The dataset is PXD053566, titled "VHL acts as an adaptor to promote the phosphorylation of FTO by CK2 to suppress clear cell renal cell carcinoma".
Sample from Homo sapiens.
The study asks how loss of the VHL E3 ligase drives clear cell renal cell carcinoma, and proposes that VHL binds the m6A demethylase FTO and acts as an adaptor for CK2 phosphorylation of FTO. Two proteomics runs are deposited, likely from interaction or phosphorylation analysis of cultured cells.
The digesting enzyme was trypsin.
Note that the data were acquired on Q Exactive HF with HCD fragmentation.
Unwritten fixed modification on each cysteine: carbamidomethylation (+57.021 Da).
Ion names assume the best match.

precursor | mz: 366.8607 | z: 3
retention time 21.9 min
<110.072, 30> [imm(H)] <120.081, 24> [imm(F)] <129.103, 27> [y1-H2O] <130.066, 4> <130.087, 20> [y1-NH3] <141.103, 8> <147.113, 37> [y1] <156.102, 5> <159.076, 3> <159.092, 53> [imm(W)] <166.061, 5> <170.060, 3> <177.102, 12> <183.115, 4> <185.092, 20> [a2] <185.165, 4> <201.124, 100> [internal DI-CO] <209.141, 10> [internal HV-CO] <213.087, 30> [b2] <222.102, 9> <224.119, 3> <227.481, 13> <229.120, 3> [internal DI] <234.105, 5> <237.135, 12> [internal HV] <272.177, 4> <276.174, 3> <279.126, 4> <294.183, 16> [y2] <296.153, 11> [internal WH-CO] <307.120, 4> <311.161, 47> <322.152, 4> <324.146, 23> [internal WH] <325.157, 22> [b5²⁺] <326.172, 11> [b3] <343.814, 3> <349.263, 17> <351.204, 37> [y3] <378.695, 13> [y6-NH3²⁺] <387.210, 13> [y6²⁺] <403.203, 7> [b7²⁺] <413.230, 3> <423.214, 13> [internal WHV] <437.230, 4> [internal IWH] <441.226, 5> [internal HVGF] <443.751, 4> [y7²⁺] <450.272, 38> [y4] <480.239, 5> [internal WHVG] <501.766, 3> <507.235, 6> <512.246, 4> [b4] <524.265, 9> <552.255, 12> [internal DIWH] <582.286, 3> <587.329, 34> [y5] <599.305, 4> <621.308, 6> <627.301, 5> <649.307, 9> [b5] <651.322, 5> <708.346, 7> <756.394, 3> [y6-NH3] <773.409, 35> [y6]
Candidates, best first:
#1 PDIWHVGFK | 99%
Modifications: none
Elemental formula: C54H75N13O12
Precursor mass error: -5.0 ppm
Explained intensity: 76%
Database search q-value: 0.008
Measured neutral mass: 1097.560 Da
Specificity: one end was not made by the enzyme
Order taken from the database: P1-D2